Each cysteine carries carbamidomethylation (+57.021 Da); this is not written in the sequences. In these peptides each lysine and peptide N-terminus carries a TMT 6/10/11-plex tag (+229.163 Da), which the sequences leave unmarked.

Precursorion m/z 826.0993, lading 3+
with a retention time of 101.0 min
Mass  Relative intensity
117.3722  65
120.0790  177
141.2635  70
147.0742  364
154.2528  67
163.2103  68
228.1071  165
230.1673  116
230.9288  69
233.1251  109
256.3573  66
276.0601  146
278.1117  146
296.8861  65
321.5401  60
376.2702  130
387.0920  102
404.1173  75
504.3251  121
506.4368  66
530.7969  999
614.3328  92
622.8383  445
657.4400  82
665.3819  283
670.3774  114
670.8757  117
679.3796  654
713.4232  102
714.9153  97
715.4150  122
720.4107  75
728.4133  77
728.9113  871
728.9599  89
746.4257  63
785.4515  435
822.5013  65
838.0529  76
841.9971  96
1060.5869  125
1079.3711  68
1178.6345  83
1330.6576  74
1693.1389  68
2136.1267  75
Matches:
1) EAAKSDPSIVLLLQCDMQ (fairly high)
Chemical formula: C101[13C]8H184N24[15N]2O34S2 | Calculated monoisotopic mass: 2475.3119 Da | Precursor mass error: -14.4 ppm | Matched intensity: 61% | Backbone bonds with an ion: 8 of 17 | Organism: Mus musculus | Measured neutral mass: 2475.276 Da
Matched peaks: 147.0742 = y1, 278.1117 = y2, 1060.5869 = b6, 530.7969 = b6 2+, 622.8383 = b8 2+, 679.3796 = b9 2+, 728.9113 = b10 2+, 785.4515 = b11 2+, 841.9971 = b12 2+, 670.3774 = b9-H2O 2+, 276.0601 = internal-CD, 404.1173 = internal-QCD, 230.1673 = cleaved tag, 670.8757 = b9-H2O 2+ 13C

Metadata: The biological source of the sample is Mus musculus. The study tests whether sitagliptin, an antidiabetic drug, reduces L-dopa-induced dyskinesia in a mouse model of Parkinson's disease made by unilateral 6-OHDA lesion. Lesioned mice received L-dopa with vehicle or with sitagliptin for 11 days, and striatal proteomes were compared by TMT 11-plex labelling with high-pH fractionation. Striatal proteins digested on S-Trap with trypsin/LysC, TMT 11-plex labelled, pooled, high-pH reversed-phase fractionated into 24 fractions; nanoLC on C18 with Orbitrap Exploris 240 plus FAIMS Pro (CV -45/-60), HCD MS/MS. Recorded for this sample: run type: fraction series; material: striatum; mixed conditions: vehicle + L-dopa and sitagliptin + L-dopa; fraction: fraction 01. The protease here was trypsin. These are HCD spectra acquired on Orbitrap Exploris 240.